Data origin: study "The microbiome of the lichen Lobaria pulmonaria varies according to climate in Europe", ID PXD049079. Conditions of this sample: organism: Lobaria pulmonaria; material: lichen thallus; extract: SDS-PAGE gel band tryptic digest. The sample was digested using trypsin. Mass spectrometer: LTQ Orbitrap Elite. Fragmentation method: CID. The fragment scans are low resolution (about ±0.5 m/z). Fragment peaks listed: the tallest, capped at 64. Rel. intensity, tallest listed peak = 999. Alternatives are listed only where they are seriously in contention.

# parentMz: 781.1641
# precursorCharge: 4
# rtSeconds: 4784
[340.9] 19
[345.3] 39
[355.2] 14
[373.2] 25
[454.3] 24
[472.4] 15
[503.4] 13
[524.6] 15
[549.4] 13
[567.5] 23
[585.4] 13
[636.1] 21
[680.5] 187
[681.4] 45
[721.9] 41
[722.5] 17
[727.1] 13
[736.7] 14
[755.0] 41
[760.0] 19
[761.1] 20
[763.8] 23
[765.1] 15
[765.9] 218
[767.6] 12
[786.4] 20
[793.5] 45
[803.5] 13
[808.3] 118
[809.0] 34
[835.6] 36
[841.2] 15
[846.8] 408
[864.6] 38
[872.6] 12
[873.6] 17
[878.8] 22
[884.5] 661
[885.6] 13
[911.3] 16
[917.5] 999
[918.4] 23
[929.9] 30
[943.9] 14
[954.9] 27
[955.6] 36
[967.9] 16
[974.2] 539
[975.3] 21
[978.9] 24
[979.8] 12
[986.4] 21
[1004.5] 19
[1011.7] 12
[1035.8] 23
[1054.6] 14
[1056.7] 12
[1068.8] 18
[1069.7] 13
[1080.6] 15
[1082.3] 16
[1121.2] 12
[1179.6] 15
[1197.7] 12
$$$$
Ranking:
#1 TTGIVLDSGDGVTHVVPIYEGFALPHAISR	99%
Mods: none; Precursor error: +0.9 ppm; Cleavages seen: 10 of 29; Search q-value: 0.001; Order not fixed by the main ion series: G3-I4, S8-D10, G11-V15, V16-F22, P25-R30
Assigned peaks:
a4: 345.3
b4: 373.2
b5-H2O: 454.3
b6-H2O: 567.5
y6: 680.5
y6 iso1: 681.4
y20(3+): 721.9
y7: 793.5
y23(3+): 808.3
y15(2+): 835.6
y24(3+): 846.8
y8: 864.6
y25(3+): 884.5
y26(3+): 917.5
y28(3+): 974.2